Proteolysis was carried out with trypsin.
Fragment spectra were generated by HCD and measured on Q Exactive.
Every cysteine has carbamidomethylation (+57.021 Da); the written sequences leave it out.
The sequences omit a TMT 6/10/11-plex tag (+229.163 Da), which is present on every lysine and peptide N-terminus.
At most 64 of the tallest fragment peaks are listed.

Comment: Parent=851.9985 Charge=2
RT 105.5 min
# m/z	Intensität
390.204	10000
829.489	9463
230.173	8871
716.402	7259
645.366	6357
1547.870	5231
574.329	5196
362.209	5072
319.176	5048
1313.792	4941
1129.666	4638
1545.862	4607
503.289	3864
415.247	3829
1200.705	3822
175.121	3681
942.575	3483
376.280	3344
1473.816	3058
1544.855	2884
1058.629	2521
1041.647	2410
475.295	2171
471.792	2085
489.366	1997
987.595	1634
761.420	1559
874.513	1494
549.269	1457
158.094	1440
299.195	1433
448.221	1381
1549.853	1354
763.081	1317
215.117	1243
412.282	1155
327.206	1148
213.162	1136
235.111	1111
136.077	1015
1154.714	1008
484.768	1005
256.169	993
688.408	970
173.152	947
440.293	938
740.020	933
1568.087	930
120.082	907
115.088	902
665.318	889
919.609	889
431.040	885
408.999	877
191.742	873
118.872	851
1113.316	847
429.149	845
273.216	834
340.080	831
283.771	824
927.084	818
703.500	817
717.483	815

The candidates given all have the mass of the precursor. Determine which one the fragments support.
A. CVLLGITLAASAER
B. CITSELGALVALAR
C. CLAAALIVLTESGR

C. For the b and y ions, the match counts are 3 for A, 5 for B and 19 for C.

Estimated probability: 0.99
Fragment assignments: y1-NH3 = 158.09; y1 = 175.12; internal IV = 213.16; y2-NH3 = 215.12; tag ion = 230.17; internal LAA = 256.17; y3 = 319.18; internal LAAA = 327.21; a1 = 362.21; b1 = 390.20; y4 = 448.22; a2 = 475.30; b2 = 503.29; y5 = 549.27; b3 = 574.33; b4 = 645.37; a5 = 688.41; b5 = 716.40; y7 = 761.42; b6 = 829.49; y8 = 874.51; b7 = 942.58; y9 = 987.60; b8 = 1041.65; y10 = 1058.63; y11 = 1129.67; y12 = 1200.71; y13 = 1313.79